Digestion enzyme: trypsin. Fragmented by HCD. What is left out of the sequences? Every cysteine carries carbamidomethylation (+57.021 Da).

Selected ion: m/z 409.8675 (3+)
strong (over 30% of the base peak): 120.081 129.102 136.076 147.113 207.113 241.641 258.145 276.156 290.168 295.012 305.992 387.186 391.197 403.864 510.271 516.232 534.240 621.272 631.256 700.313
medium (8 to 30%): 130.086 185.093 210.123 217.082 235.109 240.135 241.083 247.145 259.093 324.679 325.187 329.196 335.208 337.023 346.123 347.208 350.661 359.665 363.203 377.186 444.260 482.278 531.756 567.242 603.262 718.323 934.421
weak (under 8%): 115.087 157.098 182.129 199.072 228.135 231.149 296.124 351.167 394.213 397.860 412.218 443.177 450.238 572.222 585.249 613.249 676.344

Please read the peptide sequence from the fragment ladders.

With a charge of 3+, the precursor at m/z 409.8675 amounts to 1226.581 Da as a neutral molecule.

y ions in order from the C-terminus, measured from water plus a proton (19.018):
y1 147.113: +128.095 = K
y2 276.156: +129.043 = E
y4 534.240: +258.084 = maybe E + E
y5 621.272: +87.032 = S
y6 718.323: +97.051 = P
The last y ion falls 509.26 short of MH+, which corresponds to an unresolved gap

From a start of one proton (1.007), the b ions read from the N-terminal end:
b? 347.208: +346.201 = an unresolved gap
b? 510.271: +163.063 = Y

That gives [346.201]YPS[258.084]EK; these steps do not settle the rest.

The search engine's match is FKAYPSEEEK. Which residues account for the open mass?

346.201 Da is FKA, whose residues add up to 346.200.
258.084 Da is EE, whose residues add up to 258.085.
Peptide mass: 1226.582 Da (calculated).

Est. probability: 99%
Assignments: y1 = 147.113 | y2 = 276.156 | y4 = 534.240 | y5 = 621.272 | y6 = 718.323 | y6++ = 359.665 | b3 = 347.208 | b4 = 510.271 | y1-H2O = 129.102 | y1-NH3 = 130.086 | y2-H2O = 258.145 | y3-H2O = 387.186 | y4-H2O = 516.232 | y5-H2O = 603.262 | y6-H2O = 700.313 | y6-H2O++ = 350.661 | y9-H2O++ = 531.756 | b3-H2O = 329.196 | b6-H2O = 676.344 | b8-H2O = 934.421 | a4 = 482.278 | precursor-H2O+++ = 403.864 | int PS-CO = 157.098 | int PS = 185.093 | int SE-H2O = 199.072 | int AY-CO = 207.113 | int SE = 217.082 | int AY = 235.109 | int EE-H2O = 241.083 | int EE = 259.093 | int SEE = 346.123 | int KAY = 363.203 | int PSEE = 443.177 | int PSEEE = 572.222 | immonium F = 120.081 | immonium Y = 136.076